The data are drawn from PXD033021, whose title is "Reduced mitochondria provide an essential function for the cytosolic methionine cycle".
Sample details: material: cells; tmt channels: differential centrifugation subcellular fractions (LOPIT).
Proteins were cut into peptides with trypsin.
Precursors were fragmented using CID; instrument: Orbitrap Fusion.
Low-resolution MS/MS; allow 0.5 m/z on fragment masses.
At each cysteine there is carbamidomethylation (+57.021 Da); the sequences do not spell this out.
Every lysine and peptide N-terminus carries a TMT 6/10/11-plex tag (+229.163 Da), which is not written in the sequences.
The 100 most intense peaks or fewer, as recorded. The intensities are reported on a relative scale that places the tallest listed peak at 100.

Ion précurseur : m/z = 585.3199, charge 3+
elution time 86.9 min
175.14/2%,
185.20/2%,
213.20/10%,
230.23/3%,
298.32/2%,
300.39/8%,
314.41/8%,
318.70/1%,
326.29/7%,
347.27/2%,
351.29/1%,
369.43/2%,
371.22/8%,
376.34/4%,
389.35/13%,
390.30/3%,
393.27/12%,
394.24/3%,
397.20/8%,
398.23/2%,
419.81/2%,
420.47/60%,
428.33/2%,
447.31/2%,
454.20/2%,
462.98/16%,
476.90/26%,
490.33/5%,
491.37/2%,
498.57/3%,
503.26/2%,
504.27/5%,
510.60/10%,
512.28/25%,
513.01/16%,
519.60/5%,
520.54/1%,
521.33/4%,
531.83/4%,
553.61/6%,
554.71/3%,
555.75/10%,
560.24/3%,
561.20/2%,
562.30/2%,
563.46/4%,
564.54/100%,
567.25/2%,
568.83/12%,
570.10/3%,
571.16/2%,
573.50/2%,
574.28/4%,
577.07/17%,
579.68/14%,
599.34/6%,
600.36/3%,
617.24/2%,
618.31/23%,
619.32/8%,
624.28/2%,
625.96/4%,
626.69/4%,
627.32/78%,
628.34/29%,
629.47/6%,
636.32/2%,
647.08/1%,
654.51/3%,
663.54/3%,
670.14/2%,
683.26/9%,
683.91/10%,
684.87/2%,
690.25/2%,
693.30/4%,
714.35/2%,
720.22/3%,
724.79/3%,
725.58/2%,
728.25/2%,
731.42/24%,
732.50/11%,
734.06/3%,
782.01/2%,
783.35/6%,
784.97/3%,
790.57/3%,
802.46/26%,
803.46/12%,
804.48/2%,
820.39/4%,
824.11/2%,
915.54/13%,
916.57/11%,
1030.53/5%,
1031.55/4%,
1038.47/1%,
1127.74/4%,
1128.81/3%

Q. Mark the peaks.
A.
| m/z | ion |
|---|---|
| 175.14 | y1 +R |
| 389.35 | y3 +TI |
| 504.27 | y4 +D |
| 618.31 | y5 +N |
| 731.42 | y6 +I |
| 802.46 | y7 +A |
| 915.54 | y8 +I |
| 1030.53 | y9 +D |
| 1127.74 | y10 +P |
| 564.54 | y10 2+ |
| 393.27 | b1 +Y |
| 490.33 | b2 +P |
| 627.32 | b3 +H |
| 314.41 | b3 2+ |
| 420.47 | b5 2+ +PD |
| 476.90 | b6 2+ +I |
| 512.28 | b7 2+ +A |
| 568.83 | b8 2+ +I |
| 625.96 | b9 2+ +N |
| 683.26 | b10 2+ +D |
| 734.06 | b11 2+ +T |
| 790.57 | b12 2+ +I |
| 371.22 | y3-H2O |
| 599.34 | a3 |
| 579.68 | prec-H2O 3+ |
| 390.30 | y3 iso1 |
| 394.24 | b1 iso1 |
| 491.37 | b2 iso1 |
| 619.32 | y5 iso1 |
| 628.34 | b3 iso1 |
| 732.50 | y6 iso1 |
| 803.46 | y7 iso1 |
| 1128.81 | y10 iso1 |

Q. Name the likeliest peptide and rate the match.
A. YPHPDIAINDTIR
Conf.: very strong

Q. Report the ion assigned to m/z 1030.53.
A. The ion at m/z 1030.53 is y9, corresponding to the last 9 residues (DIAINDTIR), charge 1+.

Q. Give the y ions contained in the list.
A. y1, y3, y4, y5, y6, y7, y8, y9 and y10.

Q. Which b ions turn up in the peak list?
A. b1, b2, b3, b5, b6, b7, b8, b9, b10, b11 and b12.